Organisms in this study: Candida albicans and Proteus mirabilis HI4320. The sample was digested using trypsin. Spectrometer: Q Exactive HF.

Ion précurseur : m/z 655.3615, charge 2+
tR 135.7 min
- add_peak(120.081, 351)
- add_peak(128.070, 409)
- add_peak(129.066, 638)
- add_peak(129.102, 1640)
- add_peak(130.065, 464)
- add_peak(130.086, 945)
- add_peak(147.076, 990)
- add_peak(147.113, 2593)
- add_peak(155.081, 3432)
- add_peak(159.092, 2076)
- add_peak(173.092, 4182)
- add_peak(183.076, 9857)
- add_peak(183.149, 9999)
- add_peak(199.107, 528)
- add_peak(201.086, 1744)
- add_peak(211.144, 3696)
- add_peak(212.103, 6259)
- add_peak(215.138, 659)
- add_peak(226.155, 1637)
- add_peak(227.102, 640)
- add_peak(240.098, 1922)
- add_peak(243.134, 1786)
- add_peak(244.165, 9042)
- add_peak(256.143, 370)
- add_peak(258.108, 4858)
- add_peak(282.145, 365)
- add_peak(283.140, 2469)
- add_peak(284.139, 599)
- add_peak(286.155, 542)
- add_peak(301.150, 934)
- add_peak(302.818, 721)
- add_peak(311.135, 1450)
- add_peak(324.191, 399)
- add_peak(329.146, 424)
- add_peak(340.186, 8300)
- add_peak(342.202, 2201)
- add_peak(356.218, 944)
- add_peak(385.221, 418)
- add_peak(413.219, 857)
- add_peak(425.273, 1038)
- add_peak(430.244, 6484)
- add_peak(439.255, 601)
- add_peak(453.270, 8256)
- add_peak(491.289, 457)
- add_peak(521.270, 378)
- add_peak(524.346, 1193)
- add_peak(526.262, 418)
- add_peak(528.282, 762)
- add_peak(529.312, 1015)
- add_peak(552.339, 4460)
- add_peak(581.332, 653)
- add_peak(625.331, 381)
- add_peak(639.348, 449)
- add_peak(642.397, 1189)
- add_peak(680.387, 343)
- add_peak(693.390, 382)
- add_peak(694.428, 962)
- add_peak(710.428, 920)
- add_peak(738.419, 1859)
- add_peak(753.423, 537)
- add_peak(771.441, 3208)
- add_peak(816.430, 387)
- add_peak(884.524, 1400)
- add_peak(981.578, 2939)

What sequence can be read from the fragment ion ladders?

At charge 2+, a precursor m/z of 655.3615 gives a neutral mass of 1308.708 Da.

y ladder (C-terminus first), start = water + proton (19.018):
y1 147.113: +128.095 = K
y2 244.165: +97.052 = P
y3 430.244: +186.079 = W
y4 529.312: +99.068 = V
y5 642.397: +113.085 = L/I
y6 771.441: +129.044 = E
y7 884.524: +113.083 = L/I
y8 981.578: +97.054 = P
What is left from the last y ion to MH+: 328.14 = residues not identified by this step

From a start of one proton (1.007), the b ions read from the N-terminal end:
b2 201.086: +200.079 = maybe A + E; order not shown
b3 258.108: +57.022 = G
b4 329.146: +71.038 = A

These singly charged ions give only part of the sequence: [200.079]GAPLELVWPK. Leu and Ile weigh the same, so both are written L.

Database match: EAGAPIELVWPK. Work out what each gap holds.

EA accounts for the 200.079 gap (calc. 200.080).
Total: 1308.708 Da calculated, 1308.708 Da from the precursor.

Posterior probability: 0.99
Peak identities: 129.066 [int(AG)], 129.102 [y1-H2O], 130.086 [y1-NH3], 147.113 [y1], 159.092 [W immonium], 173.092 [a2], 183.076 [b2-H2O], 183.149 [int(PI-CO)], 201.086 [b2], 211.144 [int(PI)], 215.138 [int(IE-CO)], 226.155 [y2-H2O], 240.098 [b3-H2O], 243.134 [int(IE)], 244.165 [y2], 256.143 [int(WP-CO)], 258.108 [b3], 284.139 [int(WP)], 286.155 [int(VW)], 301.150 [a4], 311.135 [b4-H2O], 324.191 [int(ELV-H2O)], 329.146 [b4], 340.186 [int(PIE)], 342.202 [int(ELV)], 356.218 [int(IEL)], 413.219 [y3-NH3], 430.244 [y3], 453.270 [int(PIEL)], 491.289 [y8²⁺], 521.270 [b6-H2O], 528.282 [int(ELVW)], 529.312 [y4], 552.339 [int(PIELV)], 642.397 [y5], 738.419 [int(PIELVW)], 753.423 [y6-H2O], 771.441 [y6], 884.524 [y7], 981.578 [y8]